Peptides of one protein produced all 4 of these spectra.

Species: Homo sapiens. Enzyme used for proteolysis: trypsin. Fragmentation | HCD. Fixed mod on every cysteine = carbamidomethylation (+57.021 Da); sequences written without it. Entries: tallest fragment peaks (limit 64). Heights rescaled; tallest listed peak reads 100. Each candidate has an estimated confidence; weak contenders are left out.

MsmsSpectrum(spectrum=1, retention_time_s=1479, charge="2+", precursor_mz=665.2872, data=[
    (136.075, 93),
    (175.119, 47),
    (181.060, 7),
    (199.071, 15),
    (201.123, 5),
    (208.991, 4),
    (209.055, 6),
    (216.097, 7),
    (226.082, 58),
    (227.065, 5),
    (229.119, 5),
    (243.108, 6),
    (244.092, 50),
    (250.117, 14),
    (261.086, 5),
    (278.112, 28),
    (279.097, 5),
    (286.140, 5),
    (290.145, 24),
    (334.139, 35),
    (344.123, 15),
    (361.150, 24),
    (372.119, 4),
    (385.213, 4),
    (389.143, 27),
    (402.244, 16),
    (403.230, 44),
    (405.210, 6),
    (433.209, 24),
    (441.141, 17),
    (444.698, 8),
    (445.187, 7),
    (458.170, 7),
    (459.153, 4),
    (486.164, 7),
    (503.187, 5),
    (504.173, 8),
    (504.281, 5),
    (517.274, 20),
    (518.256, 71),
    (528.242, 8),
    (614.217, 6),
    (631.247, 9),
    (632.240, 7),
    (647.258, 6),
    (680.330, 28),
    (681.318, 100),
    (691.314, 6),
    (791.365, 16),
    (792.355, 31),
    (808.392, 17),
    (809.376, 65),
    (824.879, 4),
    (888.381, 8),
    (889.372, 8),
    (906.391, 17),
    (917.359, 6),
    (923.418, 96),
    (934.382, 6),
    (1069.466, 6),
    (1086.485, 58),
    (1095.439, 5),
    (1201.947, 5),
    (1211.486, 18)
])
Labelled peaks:
| m/z | ion |
|---|---|
| 681.318 | y5 |
| 923.418 | y7 |
| 136.075 | Y immonium |
| 518.256 | y4 |
| 809.376 | y6 |
| 226.082 | b2-H2O |
| 1086.485 | y8 |
| 244.092 | b2 |
| 175.119 | y1 |
| 403.230 | y3 |
| 792.355 | y6-NH3 |
| 278.112 | NY internal |
| 389.143 | b3-H2O |
| 290.145 | y2 |
| 906.391 | y7-NH3 |
| 791.365 | y6-H2O |
| 250.117 | NY-CO internal |
| 631.247 | b5-H2O |
| 504.173 | b4-NH3 |
| 216.097 | a2 |
| 1069.466 | y8-NH3 |
| 243.108 | NQ internal |
| 229.119 | DL internal |
| 227.065 | b2-NH3 |
| 279.097 | YD internal |
| 201.123 | DL-CO internal |
| 503.187 | b4-H2O |
First choice: ENYNQYDLN[+0.9840]R, probability 0.99

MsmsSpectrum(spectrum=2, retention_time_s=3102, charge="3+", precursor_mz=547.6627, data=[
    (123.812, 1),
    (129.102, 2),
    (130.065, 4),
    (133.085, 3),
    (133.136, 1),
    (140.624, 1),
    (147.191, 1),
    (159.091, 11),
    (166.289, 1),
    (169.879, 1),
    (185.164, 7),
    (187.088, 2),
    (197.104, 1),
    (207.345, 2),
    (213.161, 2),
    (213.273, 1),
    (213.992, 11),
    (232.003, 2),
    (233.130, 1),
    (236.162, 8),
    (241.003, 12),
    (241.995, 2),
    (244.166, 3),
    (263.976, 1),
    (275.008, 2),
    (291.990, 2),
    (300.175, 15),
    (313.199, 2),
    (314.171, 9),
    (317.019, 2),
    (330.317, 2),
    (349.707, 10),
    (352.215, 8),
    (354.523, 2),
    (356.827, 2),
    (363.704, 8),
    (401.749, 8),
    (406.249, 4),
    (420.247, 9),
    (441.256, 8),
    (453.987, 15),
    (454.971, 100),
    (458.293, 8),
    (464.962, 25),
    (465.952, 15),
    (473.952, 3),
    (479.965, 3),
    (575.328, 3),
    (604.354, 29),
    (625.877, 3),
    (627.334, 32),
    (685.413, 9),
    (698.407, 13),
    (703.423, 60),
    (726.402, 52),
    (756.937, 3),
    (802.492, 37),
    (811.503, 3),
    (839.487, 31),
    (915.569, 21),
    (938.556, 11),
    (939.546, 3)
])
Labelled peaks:
| m/z | ion |
|---|---|
| 703.423 | y6 |
| 726.402 | b6 |
| 802.492 | y7 |
| 627.334 | b5 |
| 839.487 | b7 |
| 604.354 | y5 |
| 915.569 | y8 |
| 300.175 | a3 |
| 698.407 | a6 |
| 938.556 | b8 |
| 159.091 | W immonium |
| 314.171 | b5 2+ |
| 420.247 | b7 2+ |
| 441.256 | b4 |
| 363.704 | b6 2+ |
| 352.215 | y6 2+ |
| 401.749 | y7 2+ |
| 458.293 | y8 2+ |
| 185.164 | VL-CO internal |
| 625.877 | b11 2+ |
| 244.166 | y2 |
| 313.199 | VGR internal |
| 213.161 | VL internal |
| 129.102 | y1-H2O |
| 197.104 | b2-NH3 |
First choice: GRNLWVLVVGRFPK, probability 0.99

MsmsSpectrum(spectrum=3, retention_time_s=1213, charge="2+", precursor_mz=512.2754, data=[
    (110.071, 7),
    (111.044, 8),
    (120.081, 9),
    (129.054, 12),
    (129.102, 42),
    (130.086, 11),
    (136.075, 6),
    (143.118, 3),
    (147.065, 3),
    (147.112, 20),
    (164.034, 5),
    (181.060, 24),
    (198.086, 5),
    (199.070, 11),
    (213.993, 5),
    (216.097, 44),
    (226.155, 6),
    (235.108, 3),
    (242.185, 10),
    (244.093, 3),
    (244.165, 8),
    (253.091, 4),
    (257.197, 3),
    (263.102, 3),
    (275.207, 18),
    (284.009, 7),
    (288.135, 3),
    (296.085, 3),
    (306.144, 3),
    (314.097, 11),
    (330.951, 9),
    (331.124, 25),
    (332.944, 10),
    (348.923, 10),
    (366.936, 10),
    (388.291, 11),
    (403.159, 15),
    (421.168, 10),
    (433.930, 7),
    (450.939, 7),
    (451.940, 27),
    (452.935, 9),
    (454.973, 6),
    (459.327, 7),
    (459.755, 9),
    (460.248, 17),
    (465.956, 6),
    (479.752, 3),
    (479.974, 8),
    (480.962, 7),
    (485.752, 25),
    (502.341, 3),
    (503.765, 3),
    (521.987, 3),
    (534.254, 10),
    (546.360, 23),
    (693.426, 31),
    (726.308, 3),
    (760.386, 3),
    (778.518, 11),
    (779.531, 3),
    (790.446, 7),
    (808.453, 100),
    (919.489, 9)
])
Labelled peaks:
| m/z | ion |
|---|---|
| 808.453 | y7 |
| 216.097 | b2 |
| 129.102 | y1-H2O |
| 693.426 | y6 |
| 331.124 | b3 |
| 546.360 | y5 |
| 147.112 | y1 |
| 275.207 | y2 |
| 460.248 | y8-NH3 2+ |
| 314.097 | b3-NH3 |
| 130.086 | y1-NH3 |
| 199.070 | b2-NH3 |
| 388.291 | y3 |
| 421.168 | N[+0.9840]FSA internal |
| 242.185 | LK internal |
| 919.489 | y8-NH3 |
| 459.755 | y8-H2O 2+ |
| 120.081 | F immonium |
| 459.327 | y4 |
| 790.446 | y7-H2O |
| 198.086 | b2-H2O |
| 503.765 | precursor-NH3 2+ |
| 235.108 | FS internal |
| 257.197 | y2-H2O |
| 288.135 | FSA-H2O internal |
| 263.102 | N[+0.9840]F internal |
| 306.144 | FSA internal |
| 244.093 | QN[+0.9840] internal |
First choice: SQN[+0.9840]FSALKK, probability 0.99

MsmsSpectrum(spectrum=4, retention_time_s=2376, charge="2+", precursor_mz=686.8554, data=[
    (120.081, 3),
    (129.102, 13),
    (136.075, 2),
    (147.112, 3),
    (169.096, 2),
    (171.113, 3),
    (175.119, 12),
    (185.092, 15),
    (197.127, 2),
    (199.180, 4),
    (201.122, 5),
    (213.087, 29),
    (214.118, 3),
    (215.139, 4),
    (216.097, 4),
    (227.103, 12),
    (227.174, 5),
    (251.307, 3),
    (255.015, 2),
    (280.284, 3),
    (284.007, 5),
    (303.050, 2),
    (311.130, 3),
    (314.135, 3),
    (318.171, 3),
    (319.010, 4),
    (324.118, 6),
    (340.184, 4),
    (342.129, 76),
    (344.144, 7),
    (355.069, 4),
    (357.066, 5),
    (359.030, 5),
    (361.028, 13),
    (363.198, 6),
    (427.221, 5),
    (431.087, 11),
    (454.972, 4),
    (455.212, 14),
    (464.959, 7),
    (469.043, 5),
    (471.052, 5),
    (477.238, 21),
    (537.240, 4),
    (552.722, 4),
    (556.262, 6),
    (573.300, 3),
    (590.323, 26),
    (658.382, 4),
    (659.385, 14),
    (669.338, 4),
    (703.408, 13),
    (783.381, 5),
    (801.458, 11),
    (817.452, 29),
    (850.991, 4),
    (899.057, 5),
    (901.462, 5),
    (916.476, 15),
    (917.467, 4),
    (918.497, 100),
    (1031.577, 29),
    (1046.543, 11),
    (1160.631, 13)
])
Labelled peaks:
| m/z | ion |
|---|---|
| 918.497 | y8 |
| 342.129 | b3 |
| 1031.577 | y9 |
| 213.087 | b2 |
| 817.452 | y7 |
| 590.323 | y5 |
| 477.238 | y4 |
| 185.092 | a2 |
| 455.212 | b4 |
| 703.408 | y6 |
| 1160.631 | y10 |
| 227.103 | PE internal |
| 175.119 | y1 |
| 363.198 | y3 |
| 556.262 | b5 |
| 324.118 | b3-H2O |
| 227.174 | LI internal |
| 783.381 | b7 |
| 901.462 | y8-NH3 |
| 215.139 | IT internal |
| 199.180 | LI-CO internal |
| 216.097 | TN internal |
| 340.184 | PEI internal |
| 573.300 | y5-NH3 |
| 314.135 | a3 |
| 197.127 | IT-H2O internal |
First choice: DPEITNLINSTR, probability 0.99

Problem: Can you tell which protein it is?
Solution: Carboxypeptidase M (CPM, P14384).

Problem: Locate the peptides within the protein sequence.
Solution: GRNLWVLVVGRFPK (54-67), DPEITNLINSTR (107-118), ENYNQYDLNR (145-154), SQNFSALKK (382-390).

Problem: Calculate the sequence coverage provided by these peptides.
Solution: covered=45; length=443 residues; coverage=10%